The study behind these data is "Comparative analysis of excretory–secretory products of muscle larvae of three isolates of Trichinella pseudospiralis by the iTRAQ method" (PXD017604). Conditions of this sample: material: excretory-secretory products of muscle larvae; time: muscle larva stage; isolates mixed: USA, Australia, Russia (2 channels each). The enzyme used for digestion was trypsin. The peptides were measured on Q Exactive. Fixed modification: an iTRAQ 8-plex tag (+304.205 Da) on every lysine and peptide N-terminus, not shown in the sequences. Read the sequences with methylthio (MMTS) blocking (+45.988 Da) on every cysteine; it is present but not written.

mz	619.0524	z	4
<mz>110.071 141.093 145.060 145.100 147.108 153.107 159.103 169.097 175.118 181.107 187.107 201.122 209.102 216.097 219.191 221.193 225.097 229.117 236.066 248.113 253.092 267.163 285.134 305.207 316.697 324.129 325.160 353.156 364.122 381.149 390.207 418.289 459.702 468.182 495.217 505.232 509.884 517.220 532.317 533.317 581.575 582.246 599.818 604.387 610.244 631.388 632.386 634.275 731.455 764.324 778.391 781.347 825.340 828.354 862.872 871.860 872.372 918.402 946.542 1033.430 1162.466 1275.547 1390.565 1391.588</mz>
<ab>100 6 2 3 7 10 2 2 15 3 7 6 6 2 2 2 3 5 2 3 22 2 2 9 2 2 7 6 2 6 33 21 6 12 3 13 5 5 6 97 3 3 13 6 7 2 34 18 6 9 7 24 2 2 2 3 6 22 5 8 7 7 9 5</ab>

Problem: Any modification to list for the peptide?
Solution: Yes. The peptide carries the following: deamidation on N12.

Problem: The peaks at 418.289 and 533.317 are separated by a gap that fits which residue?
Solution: Peak-to-peak difference 115.028; matches aspartate (D), residue mass 115.027.

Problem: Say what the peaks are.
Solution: 175.118 = y1, 390.207 = y3, 505.232 = y4, 634.275 = y5, 781.347 = y6, 918.402 = y7, 459.702 = y7^2, 1033.430 = y8, 517.220 = y8^2, 1162.466 = y9, 1275.547 = y10, 1390.565 = y11, 764.324 = y12^2, 509.884 = y12^3, 828.354 = y14^2, 871.860 = y15^2, 581.575 = y15^3, 418.289 = b1, 533.317 = b2, 632.386 = b3, 731.455 = b4, 946.542 = b7, 599.818 = b9^2, 778.391 = b12^2, 862.872 = y15-H2O^2, 604.387 = a3, 145.060 = int. SG, 169.097 = int. VS-H2O, 181.107 = int. AH-CO, 187.107 = int. VS, 201.122 = int. DI-CO, 209.102 = int. AH, 216.097 = int. SQ, 225.097 = int. HD-CO, 229.117 = int. DI, 253.092 = int. HD, 285.134 = int. HF, 324.129 = int. AHD, 353.156 = int. SGAH, 381.149 = int. GAHD, 495.217 = int. HDIE, 110.071 = imm(H), 305.207 = whole tag

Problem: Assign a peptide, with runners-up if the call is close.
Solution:
1. IDVVSGAHDIEN(deam)HFEDSQR (99%)